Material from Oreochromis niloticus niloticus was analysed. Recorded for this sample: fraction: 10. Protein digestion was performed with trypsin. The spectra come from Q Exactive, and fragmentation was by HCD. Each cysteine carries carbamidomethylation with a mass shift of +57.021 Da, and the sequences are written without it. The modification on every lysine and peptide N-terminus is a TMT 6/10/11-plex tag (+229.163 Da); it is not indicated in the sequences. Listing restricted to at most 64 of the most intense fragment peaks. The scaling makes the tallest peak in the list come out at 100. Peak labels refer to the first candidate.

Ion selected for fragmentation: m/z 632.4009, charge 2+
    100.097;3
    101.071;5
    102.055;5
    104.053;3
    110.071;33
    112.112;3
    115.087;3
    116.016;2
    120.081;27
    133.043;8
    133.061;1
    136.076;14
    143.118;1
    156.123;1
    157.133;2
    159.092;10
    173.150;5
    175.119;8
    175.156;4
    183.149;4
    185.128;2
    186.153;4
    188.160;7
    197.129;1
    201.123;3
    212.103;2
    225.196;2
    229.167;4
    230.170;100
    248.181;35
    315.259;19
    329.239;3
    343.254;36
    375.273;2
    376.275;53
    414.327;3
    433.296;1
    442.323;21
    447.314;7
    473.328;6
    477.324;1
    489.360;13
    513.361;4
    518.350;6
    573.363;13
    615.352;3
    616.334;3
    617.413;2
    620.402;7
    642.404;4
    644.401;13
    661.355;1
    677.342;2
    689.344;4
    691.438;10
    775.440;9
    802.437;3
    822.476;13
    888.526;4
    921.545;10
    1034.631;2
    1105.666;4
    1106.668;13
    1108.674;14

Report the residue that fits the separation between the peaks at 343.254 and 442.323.
Taking the difference yields 99.069, in agreement with valine (V), residue mass 99.068.

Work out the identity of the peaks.
376.28 (y(1) +K), 489.36 (y(2) +L), 620.40 (y(3) +M), 691.44 (y(4) +A), 822.48 (y(5) +M), 921.55 (y(6) +V), 343.25 (b(1) +L), 442.32 (b(2) +V), 573.36 (b(3) +M), 644.40 (b(4) +A), 775.44 (b(5) +M), 888.53 (b(6) +L), 315.26 (a(1)), 414.33 (a(2)), 104.05 (immonium M), 230.17 (cleaved tag)

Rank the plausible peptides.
{"LVMAMLK": "99%"}

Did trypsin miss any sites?
Missed cleavages: none.

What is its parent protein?
Annexin (ANXA11, A0A669DEX5), residues 330 to 336.